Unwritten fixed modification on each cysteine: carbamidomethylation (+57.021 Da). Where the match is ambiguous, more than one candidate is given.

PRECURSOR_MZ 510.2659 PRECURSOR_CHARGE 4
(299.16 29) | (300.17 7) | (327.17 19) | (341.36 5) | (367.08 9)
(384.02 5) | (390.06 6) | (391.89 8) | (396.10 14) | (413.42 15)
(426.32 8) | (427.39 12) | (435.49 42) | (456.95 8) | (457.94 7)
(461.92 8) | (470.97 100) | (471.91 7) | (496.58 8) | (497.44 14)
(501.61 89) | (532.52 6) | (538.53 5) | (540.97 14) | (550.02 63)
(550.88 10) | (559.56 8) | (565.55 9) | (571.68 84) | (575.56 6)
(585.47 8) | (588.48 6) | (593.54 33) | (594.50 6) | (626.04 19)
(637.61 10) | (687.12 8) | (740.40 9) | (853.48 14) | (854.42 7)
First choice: YYVKGEISSAASTGLHQAR
Confidence: confident, 99%
Elemental formula: C89H140N26O29
Calculated monoisotopic mass: 2037.0280 Da
Error: +3.2 ppm
Intensity explained: 70%
Fragment ions: a2 299.16 | b2 327.17 | y6++ 341.36 | y11+++ 367.08 | y7++ 391.89 | y12+++ 396.10 | b3 426.32 | b7++ 427.39 | y8++ 435.49 | y9-H2O++ or b8-H2O++ 461.92 | y9++ or b8++ 470.97 | y10-H2O++ 497.44 | y16+++ 538.53 | b10-H2O++ or y11-H2O++ 540.97 | y11++ or b10++ 550.02 | y17+++ 571.68 | b11++ 585.47 | y12++ 593.54 | y18+++ 626.04 | b6 740.40 | b7 853.48 | b7 13C 854.42

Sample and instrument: The analysed material came from Cutibacterium granulosum DSM 20700. Peptides were generated by digestion with trypsin. MS2 spectra: CID, acquired on Orbitrap Fusion Lumos. The fragment scans are low resolution (about ±0.5 m/z).